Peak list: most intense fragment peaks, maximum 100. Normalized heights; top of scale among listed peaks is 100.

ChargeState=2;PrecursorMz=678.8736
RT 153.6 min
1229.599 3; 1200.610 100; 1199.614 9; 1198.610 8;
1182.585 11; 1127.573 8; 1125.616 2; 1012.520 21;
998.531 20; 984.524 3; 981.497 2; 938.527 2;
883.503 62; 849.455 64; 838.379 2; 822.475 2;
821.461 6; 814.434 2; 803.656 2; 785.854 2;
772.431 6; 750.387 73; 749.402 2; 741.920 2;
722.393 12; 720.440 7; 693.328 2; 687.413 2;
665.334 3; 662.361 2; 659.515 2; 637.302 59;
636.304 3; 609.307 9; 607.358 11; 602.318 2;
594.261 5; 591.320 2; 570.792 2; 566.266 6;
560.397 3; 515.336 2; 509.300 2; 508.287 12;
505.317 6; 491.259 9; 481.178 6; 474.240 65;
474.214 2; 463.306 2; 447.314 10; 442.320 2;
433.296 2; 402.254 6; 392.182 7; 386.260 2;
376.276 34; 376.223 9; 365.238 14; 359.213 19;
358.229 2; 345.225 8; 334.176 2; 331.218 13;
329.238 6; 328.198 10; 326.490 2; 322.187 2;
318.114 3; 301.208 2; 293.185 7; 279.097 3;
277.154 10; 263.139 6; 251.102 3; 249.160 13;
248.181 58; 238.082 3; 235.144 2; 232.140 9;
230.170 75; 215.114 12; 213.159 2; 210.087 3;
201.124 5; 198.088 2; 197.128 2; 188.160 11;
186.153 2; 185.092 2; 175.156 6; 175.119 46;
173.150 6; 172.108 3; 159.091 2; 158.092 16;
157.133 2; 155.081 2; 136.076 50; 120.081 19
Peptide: [+229.1629]-EDYIVYLGR
Match confidence: 99%
Mods: a TMT 6/10/11-plex tag on the N-terminus | Elemental formula: C60[13C]4H98N13[15N]O18 | Monoisotopic mass: 1355.7288 Da | Precursor error: +2.8 ppm | Explained intensity: 63% | Cleavages seen: 8 of 8 | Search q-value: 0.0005 | Precursor neutral mass: 1355.733 Da
Ions assigned:
mz,ion
136.076,immonium Y
158.092,y1-NH3+
175.119,y1+
213.159,internal IV
215.114,y2-NH3+
230.170,cleaved tag
232.140,y2+
235.144,internal VY-CO
249.160,internal YI-CO
251.102,internal DY-CO
263.139,internal VY
277.154,internal YI
279.097,internal DY
328.198,y3-NH3+
331.218,a1+
334.176,internal YLG
345.225,y3+
359.213,b1+
376.223,internal YIV
392.182,internal DYI
474.240,b2+
491.259,y4-NH3+
508.287,y4+
607.358,y5+
609.307,a3+
637.302,b3+
720.440,y6+
722.393,a4+
750.387,b4+
821.461,a5+
849.455,b5+
883.503,y7+
981.497,y8-NH3+
984.524,a6+
998.531,y8+
1012.520,b6+

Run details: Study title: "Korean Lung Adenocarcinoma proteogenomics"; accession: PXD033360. The sample material stems from Homo sapiens. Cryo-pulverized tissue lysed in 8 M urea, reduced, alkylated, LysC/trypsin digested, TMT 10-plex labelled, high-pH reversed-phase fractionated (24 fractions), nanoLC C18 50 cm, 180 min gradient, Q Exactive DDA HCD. Experimental condition: material: lung tissue; clinical group: never-smoker lung adenocarcinoma without EGFR or ALK alteration; extract: tryptic peptides, high-pH reversed-phase fraction, global proteome; fraction: 12. Proteolysis: trypsin. The peptide ions were fragmented by HCD; the mass spectrometer was Q Exactive.